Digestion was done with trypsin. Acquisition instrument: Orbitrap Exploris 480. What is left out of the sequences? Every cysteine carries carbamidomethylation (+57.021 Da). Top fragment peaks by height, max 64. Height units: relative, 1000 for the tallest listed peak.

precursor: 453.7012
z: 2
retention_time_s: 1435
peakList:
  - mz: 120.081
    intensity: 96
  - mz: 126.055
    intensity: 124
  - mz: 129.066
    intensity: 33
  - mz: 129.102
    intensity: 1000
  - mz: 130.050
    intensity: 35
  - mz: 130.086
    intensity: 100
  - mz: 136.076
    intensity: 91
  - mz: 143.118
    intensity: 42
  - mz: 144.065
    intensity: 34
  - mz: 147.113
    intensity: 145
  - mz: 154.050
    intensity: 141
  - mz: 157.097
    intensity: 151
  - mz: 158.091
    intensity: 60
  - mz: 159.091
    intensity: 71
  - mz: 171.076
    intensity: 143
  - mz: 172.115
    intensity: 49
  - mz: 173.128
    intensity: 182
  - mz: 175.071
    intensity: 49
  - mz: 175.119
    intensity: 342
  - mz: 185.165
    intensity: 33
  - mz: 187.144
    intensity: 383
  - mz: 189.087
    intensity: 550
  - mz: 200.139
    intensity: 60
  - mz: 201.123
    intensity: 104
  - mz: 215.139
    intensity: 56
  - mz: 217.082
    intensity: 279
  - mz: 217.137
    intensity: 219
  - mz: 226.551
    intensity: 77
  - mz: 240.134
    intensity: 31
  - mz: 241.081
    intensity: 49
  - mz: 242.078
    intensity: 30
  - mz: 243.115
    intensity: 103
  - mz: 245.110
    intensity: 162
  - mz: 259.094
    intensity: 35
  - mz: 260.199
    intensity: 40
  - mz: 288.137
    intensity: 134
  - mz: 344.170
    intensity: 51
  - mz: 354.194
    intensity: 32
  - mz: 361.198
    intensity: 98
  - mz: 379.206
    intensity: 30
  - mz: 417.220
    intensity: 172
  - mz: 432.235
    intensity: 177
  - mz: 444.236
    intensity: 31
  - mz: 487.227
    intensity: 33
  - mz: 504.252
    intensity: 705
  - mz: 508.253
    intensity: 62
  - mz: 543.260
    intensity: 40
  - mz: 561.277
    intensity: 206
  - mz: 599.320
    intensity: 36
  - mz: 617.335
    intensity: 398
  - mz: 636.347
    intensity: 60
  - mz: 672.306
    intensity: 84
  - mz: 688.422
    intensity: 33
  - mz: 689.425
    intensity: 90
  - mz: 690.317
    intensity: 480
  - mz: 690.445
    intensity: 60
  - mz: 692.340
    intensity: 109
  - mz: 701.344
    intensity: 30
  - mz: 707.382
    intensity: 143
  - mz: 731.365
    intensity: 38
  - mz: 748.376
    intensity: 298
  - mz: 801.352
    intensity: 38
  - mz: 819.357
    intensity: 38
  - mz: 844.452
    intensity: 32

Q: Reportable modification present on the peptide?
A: No.

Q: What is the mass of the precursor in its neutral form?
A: The neutral mass is 905.388 Da, from (m/z − 1.00728) × 2.

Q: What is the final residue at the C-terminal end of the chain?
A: Arginine, symbol R.

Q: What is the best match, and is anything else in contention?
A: SEEEAWR
Certainty: 99%

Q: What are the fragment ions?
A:
y1 +R: 175.119
y2 +W: 361.198
y3 +A: 432.235
y4 +E: 561.277
y5 +E: 690.317
y6 +E: 819.357
b2 +SE: 217.082
y1-NH3: 158.091
y2-NH3: 344.170
y5-H2O: 672.306
y6-H2O: 801.352
a2: 189.087
immonium W: 159.091
Looks chimeric with: GVMLSGGQR, 2+, precursor 452.74. Ions: b2 157.097, b3 288.137, y4 417.220, y5 504.252, y6 617.335, y7 748.376